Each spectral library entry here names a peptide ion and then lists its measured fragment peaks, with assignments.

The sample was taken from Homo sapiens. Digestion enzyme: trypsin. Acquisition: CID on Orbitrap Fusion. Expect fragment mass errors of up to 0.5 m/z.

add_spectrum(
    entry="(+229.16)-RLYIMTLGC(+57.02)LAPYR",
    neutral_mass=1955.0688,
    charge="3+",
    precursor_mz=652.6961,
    mz_array=np.array([374.53, 435.18, 453.86, 482.36, 495.50, 504.40, 506.25, 507.33, 538.98, 552.02, 561.00, 566.91, 589.56, 619.29, 623.93, 624.63, 632.01, 635.06, 637.65, 638.28, 639.99, 642.44, 643.90, 645.69, 646.76, 669.31, 670.08, 718.06, 726.23, 761.32, 762.08, 763.44, 767.90, 779.36, 780.24, 836.45, 837.49, 891.76, 900.27, 949.54]),
    intensity_array=np.array([19, 33, 48, 26, 28, 72, 62, 22, 33, 21, 79, 19, 100, 50, 24, 18, 23, 20, 25, 34, 19, 46, 29, 18, 27, 57, 22, 32, 68, 47, 55, 20, 20, 30, 18, 96, 51, 21, 26, 21]),
    label=["", "y3", "b5²⁺", "b2-NH3", "", "b6²⁺", "y4", "y4 M+1", "", "b7-H2O²⁺", "b7²⁺", "", "b8²⁺", "y5", "", "", "", "", "", "", "", "", "", "", "precursor-H2O³⁺", "b9²⁺", "", "", "b10²⁺", "y6-H2O or b11²⁺", "", "", "", "y6", "y6 M+1", "y7", "y7 M+1", "b13²⁺", "", "y8"]
)
Posterior probability: 99%

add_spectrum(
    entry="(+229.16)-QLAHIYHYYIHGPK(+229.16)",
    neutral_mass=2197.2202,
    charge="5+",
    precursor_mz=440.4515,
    mz_array=np.array([230.27, 237.30, 248.25, 265.83, 334.51, 340.37, 355.77, 358.26, 365.04, 369.76, 376.34, 390.98, 396.92, 411.20, 414.97, 418.17, 419.71, 425.56, 428.72, 431.99, 460.99, 464.32, 471.20, 472.35, 473.51, 478.58, 507.51, 511.29, 530.07, 533.01, 542.21, 546.69, 547.70, 553.61, 557.22, 576.40, 628.58, 704.15, 710.20, 766.77]),
    intensity_array=np.array([85, 31, 29, 20, 19, 16, 34, 16, 23, 28, 39, 19, 17, 20, 37, 44, 26, 60, 10, 54, 10, 11, 21, 36, 49, 24, 27, 15, 23, 24, 15, 27, 46, 100, 22, 45, 9, 9, 25, 37]),
    label=["", "y2²⁺", "", "y3²⁺", "y4²⁺", "b4²⁺", "", "b1", "", "y7³⁺", "y1", "y5²⁺", "b5²⁺", "", "", "", "", "", "", "", "", "", "b2", "y6²⁺", "y2", "b6²⁺", "y10³⁺", "", "", "", "b3", "", "", "", "b11³⁺", "b12³⁺", "b8²⁺", "y9²⁺", "b9²⁺", "b10²⁺"]
)
Posterior probability: 99%

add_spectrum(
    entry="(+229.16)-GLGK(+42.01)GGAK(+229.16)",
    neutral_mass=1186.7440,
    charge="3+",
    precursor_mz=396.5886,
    mz_array=np.array([186.16, 218.36, 224.27, 230.21, 245.15, 247.12, 248.13, 249.16, 252.74, 264.20, 272.17, 281.26, 313.46, 314.35, 336.76, 342.18, 342.86, 362.51, 366.23, 371.36, 375.30, 376.34, 378.43, 380.32, 384.56, 385.76, 387.56, 390.63, 406.83, 447.37, 457.23, 466.96, 474.46, 504.27, 561.42, 627.35, 628.47, 684.47, 741.33, 742.39]),
    intensity_array=np.array([3, 4, 5, 5, 4, 5, 12, 7, 14, 34, 3, 39, 5, 63, 3, 5, 74, 5, 9, 100, 8, 85, 13, 6, 10, 4, 13, 63, 31, 33, 3, 4, 39, 32, 63, 28, 5, 10, 12, 3]),
    label=["", "", "y2²⁺", "", "", "", "", "", "y3²⁺", "", "", "y4²⁺", "", "b4²⁺", "", "", "b5²⁺", "", "y5²⁺", "b6²⁺", "", "y1", "", "", "", "", "", "precursor-H2O³⁺", "b7²⁺", "y2", "b3", "", "", "y3", "y4", "b4", "b4 M+1", "b5", "", ""]
)
Posterior probability: 99%

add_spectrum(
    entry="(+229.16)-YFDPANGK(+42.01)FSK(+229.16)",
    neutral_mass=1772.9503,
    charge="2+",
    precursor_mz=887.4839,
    mz_array=np.array([393.32, 463.34, 540.31, 610.34, 614.22, 655.32, 656.25, 762.22, 801.43, 810.34, 823.31, 837.50, 838.82, 842.54, 843.83, 848.05, 855.10, 856.00, 858.18, 860.68, 861.78, 865.23, 866.20, 867.08, 868.18, 869.67, 871.83, 872.68, 878.91, 937.64, 951.50, 1102.98, 1119.80, 1164.71, 1234.71, 1381.95, 1615.96, 1616.94, 1618.06, 1620.04]),
    intensity_array=np.array([5, 3, 5, 6, 5, 93, 6, 2, 3, 3, 3, 7, 9, 3, 3, 3, 9, 4, 3, 3, 3, 5, 3, 5, 2, 24, 3, 3, 13, 3, 5, 6, 100, 3, 7, 6, 3, 4, 2, 2]),
    label=["b1", "y2", "b2", "y3", "", "b3", "b3 M+1", "", "", "", "b5", "y5", "", "", "", "", "", "", "", "", "", "", "", "", "", "", "", "", "", "b6", "y6", "", "y8", "b8", "y9", "", "", "", "", ""]
)
Posterior probability: 99%